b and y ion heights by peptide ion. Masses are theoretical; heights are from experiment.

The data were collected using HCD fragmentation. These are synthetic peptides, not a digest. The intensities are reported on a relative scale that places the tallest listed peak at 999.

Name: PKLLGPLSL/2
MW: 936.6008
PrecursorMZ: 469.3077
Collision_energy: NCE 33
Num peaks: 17
132.102 515 y1
219.134 999 y2
226.155 298 b2
303.702 159 b6 2+
332.218 18 y3
339.239 236 b3
360.244 48 b7 2+
403.760 69 b8 2+
429.271 68 y4
452.323 183 b4
486.292 121 y5
509.345 230 b5
599.376 14 y6
606.397 205 b6
719.481 429 b7
806.513 228 b8
840.555 87 y8

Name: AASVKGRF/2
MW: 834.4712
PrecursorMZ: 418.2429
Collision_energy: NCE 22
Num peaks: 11
143.081 195 b2
230.114 163 b3
303.690 63 y5 2+
335.703 121 b7 2+
347.206 999 y6 2+
379.209 309 y3
382.724 350 y7 2+
507.304 440 y4
514.298 117 b6
606.372 112 y5
693.404 322 y6

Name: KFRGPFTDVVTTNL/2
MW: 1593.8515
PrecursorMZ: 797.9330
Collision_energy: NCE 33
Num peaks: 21
132.102 25 y1
246.145 412 y2
276.171 13 b2
347.193 122 y3
417.735 50 b7 2+
432.272 94 b3
448.240 77 y4
475.248 693 b8 2+
489.293 26 b4
524.782 999 b9 2+
547.309 20 y5
574.317 494 b10 2+
624.840 152 b11 2+
675.364 87 b12 2+
732.386 81 b13 2+
834.462 60 b7
949.489 620 b8
1048.557 379 b9
1147.626 419 b10
1248.674 63 b11
1349.721 22 b12

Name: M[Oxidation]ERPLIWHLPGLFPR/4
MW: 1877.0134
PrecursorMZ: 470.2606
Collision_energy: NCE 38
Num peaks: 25
136.589 16 y2 2+
175.119 326 y1
210.124 30 y3 2+
217.097 23 b3 2+
265.623 9 b4 2+
272.172 698 y2
343.703 336 y6 2+
398.215 12 b9 3+
419.240 341 y3
433.186 65 b3
468.774 10 y8 2+
471.747 70 b7 2+
532.324 211 y4
540.276 144 b8 2+
589.346 757 y5
596.818 41 b9 2+
643.323 74 b5
673.856 18 b11 2+
686.398 999 y6
756.407 213 b6
799.482 77 y7
801.475 13 y13 2+
936.541 28 y8
942.487 286 b7
1079.546 22 b8

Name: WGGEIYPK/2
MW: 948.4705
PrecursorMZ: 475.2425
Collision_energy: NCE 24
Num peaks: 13
147.113 79 y1
244.108 120 b2
244.166 736 y2
301.130 21 b3
353.692 3 y6 2+
407.229 262 y3
430.172 37 b4
520.313 245 y4
543.256 20 b5
649.356 70 y5
706.320 24 b6
706.377 324 y6
763.398 999 y7